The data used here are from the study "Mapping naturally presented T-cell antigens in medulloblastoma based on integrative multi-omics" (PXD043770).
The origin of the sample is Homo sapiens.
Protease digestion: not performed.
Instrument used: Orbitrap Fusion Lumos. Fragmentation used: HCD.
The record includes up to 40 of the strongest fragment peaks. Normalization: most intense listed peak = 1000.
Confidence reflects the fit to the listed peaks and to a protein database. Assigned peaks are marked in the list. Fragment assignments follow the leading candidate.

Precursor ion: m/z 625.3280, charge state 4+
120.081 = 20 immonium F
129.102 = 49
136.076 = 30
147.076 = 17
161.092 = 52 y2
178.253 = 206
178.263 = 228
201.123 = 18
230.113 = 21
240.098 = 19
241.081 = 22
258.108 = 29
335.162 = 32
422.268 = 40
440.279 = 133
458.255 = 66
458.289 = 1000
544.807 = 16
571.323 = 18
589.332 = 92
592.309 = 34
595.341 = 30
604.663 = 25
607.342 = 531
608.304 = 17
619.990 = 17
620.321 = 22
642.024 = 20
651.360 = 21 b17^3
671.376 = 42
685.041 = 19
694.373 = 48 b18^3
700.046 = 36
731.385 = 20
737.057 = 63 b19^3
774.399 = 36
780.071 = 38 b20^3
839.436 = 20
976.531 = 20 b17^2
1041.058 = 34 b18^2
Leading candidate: ADKKAVIQHFQEKVESLEQEAA
Probability correct: 0.60
Other possibilities: anything else (0.40)